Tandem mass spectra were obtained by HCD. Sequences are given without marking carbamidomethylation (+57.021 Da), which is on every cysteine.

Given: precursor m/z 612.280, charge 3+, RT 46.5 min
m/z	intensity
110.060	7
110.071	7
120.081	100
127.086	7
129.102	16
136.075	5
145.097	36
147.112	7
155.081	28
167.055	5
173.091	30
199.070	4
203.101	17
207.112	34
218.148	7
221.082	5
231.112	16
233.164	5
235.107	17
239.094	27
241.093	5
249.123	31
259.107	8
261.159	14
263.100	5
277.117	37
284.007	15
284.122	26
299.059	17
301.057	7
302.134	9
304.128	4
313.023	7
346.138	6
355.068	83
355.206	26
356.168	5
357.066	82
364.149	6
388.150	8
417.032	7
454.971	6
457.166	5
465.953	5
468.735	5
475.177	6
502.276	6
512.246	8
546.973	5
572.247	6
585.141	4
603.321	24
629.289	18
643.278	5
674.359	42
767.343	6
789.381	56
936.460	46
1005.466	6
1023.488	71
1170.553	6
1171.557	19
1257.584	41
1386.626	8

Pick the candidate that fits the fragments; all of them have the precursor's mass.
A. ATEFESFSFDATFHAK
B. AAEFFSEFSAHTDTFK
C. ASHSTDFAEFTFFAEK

A; ATEFESFSFDATFHAK. Count the b and y ions that match: 18 for A, 1 for B and 1 for C.

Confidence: high, 99%
What each peak is: 147.11 y(1) +K, 218.15 y(2) +A, 355.21 y(3) +H, 502.28 y(4) +F, 603.32 y(5) +T, 674.36 y(6) +A, 789.38 y(7) +D, 936.46 y(8) +F, 468.74 y(8)++, 1023.49 y(9) +S, 512.25 y(9)++, 1170.55 y(10) +F, 1257.58 y(11) +S, 629.29 y(11)++, 1386.63 y(12) +E, 767.34 y(13)++ +F, 173.09 b(2) +AT, 302.13 b(3) +E, 129.10 y(1)-H2O, 1005.47 y(9)-H2O, 155.08 b(2)-H2O, 284.12 b(3)-H2O, 145.10 a(2), 207.11 SF-CO internal, 231.11 TF-H2O internal, 235.11 SF internal, 249.12 TF internal, 259.11 EF-H2O internal, 263.10 FD internal, 277.12 EF internal, 346.14 FES-H2O internal, 356.17 FHA internal, 364.15 FES internal, 110.07 Imm-H, 120.08 Imm-F